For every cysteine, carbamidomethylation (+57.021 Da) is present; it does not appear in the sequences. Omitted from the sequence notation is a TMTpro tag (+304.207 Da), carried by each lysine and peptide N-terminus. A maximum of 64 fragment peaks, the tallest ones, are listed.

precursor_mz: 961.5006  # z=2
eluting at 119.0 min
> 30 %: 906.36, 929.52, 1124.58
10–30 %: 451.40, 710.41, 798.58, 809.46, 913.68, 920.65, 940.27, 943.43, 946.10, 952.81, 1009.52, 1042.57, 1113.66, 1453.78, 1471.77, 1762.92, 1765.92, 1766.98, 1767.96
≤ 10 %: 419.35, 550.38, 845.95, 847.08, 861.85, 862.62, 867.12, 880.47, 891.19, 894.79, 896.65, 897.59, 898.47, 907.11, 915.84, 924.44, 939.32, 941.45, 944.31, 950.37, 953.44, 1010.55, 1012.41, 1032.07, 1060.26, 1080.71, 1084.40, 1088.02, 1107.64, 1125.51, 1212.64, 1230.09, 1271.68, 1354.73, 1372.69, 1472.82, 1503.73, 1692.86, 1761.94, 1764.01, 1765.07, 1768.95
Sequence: NCMVAEDFTVK
Estimated confidence: 99%
Not ruled out: none in contention
Modifications: only the fixed ones | Molecular formula: C71[13C]14H138N16[15N]4O25S2 | Monoisotopic mass: 1920.9935 Da | Matched intensity: 43% | Cleavages seen: 9 of 10 | Protein match: Insulin-like growth factor 1 receptor (IGF1R, P08069)
Fragment matches: 419.35 [b1+], 451.40 [y1+], 550.38 [y2+], 710.41 [b3+], 798.58 [y4+], 809.46 [b4+], 862.62 [b5-H2O+], 880.47 [b5+], 896.65 [y5-NH3+], 913.68 [y5+], 952.81 [prec-H2O++], 1009.52 [b6+], 1010.55 [b6+ iso1], 1042.57 [y6+], 1107.64 [b7-NH3+], 1113.66 [y7+], 1124.58 [b7+], 1125.51 [b7+ iso1], 1212.64 [y8+], 1271.68 [b8+], 1354.73 [b9-H2O+], 1372.69 [b9+], 1453.78 [b10-H2O+], 1471.77 [b10+], 1472.82 [b10+ iso1], 1503.73 [y10+]

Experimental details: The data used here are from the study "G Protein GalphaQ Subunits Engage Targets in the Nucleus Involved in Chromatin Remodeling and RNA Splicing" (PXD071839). The sample analysed here came from Homo sapiens. Sample conditions: strain: HEK293A; material: cells; extract: streptavidin pulldown of biotinylated proteins; multiplexed conditions: Galphaq(Q209L)-TurboID, Galphaq(wild type)-TurboID, TurboID-CaaX control. Proteolysis was carried out with trypsin. For these measurements the instrument was Orbitrap Fusion and fragmentation was done by CID. Low-resolution MS/MS; allow 0.5 m/z on fragment masses.